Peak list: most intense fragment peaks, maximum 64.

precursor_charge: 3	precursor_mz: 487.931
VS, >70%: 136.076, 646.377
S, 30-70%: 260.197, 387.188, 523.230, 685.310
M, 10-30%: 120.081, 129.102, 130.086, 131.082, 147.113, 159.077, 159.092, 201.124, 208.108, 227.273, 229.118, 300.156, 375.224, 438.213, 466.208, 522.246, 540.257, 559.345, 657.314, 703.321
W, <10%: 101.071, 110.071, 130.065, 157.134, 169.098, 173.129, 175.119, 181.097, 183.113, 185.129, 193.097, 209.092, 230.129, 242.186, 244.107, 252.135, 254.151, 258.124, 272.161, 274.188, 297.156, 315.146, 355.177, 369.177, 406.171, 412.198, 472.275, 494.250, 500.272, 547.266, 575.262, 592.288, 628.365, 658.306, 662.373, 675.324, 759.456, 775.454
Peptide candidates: {"QPAWGYISALDLK": "99%"}
Molecular formula: C69H104N16O19; Monoisotopic mass: 1460.7664 Da; Explained intensity: 82%; Cleavages seen: 8 of 12; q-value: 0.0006; Observed mass: 1460.771 Da; Order not shown by the fragments: Q1-A3, W4-G5, A9-L10
Ions assigned: immonium Y = 136.076 | y6 = 646.377 | y2 = 260.197 | b5-NH3 = 523.230 | int(SALD) = 387.188 | b6-H2O = 685.310 | y1 = 147.113 | y1-H2O = 129.102 | immonium W = 159.092 | y5 = 559.345 | b5-H2O = 522.246 | int(SA-CO) = 131.082 | y3 = 375.224 | b6 = 703.321 | b5 = 540.257 | int(SA) = 159.077 | int(ALD) = 300.156 | int(IS) = 201.124 | b2-H2O = 208.108 | b4-NH3 = 466.208 | y1-NH3 = 130.086 | int(LD) = 229.118 | y7 = 759.456 | int(PAWG) = 412.198 | int(AWG) = 315.146 | b2-NH3 = 209.092 | int(AW) = 258.124 | int(ISA) = 272.161 | int(AL-CO) = 157.134 | int(PAW) = 355.177 | y2-H2O = 242.186 | int(AW-CO) = 230.129 | int(IS-CO) = 173.129 | int(PAWGY) = 575.262 | a6 = 675.324 | b3 = 297.156 | a1 = 101.071 | int(WG) = 244.107 | int(AL) = 185.129 | int(PA) = 169.098 | int(ISA-H2O) = 254.151 | int(IS-H2O) = 183.113 | y6-H2O = 628.365

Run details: Protein cleavage by trypsin. MS/MS fragmentation: HCD.